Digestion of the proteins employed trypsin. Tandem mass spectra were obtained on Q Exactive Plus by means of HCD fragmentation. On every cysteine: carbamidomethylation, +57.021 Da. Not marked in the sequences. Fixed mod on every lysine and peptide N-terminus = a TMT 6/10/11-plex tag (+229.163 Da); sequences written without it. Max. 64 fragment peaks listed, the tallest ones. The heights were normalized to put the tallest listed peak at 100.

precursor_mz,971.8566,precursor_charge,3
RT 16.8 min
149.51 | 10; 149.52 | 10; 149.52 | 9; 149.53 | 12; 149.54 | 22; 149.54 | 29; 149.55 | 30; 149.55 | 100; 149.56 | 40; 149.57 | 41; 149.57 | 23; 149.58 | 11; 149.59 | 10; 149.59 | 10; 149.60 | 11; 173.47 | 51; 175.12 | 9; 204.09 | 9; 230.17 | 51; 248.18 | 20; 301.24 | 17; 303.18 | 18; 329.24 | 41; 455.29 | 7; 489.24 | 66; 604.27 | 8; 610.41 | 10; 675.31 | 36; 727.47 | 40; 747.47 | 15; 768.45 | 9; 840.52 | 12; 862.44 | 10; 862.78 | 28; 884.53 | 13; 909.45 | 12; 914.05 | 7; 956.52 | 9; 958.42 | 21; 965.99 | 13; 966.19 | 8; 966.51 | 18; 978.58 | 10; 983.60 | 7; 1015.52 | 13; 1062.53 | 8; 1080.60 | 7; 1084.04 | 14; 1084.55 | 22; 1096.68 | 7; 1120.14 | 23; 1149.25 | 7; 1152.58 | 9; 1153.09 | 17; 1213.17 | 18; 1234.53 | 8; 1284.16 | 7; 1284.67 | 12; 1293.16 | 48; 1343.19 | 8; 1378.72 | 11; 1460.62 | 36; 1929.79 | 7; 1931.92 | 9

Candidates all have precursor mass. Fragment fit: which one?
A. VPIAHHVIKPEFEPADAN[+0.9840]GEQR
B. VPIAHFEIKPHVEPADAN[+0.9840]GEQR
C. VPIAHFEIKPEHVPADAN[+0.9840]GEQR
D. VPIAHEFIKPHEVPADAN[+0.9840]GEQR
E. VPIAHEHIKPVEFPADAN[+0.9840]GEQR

A: VPIAHHVIKPEFEPADAN[+0.9840]GEQR. How many b and y ions match? 26 for A, 16 for B, 15 for C, 15 for D and 17 for E.

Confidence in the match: 0.99
Fragment assignments:
175.12,y1
230.17,whole tag
301.24,a1
303.18,y2
329.24,b1
489.24,y4
604.27,y5
610.41,b4
675.31,y6
727.47,b9++
747.47,b5
840.52,b11++
862.44,y21+++
862.78,y21+++ M+1
884.53,b6
909.45,y14++
914.05,b12++
958.42,y9
965.99,y15++
966.19,precursor-NH3+++
978.58,b13++
983.60,b7
1015.52,y16++
1084.04,y17++
1096.68,b8
1120.14,b16++
1152.58,y18++
1153.09,y18++ M+1
1213.17,b18++
1234.53,y11
1284.16,y21-H2O++
1284.67,y21-NH3++
1293.16,y21++
1460.62,y13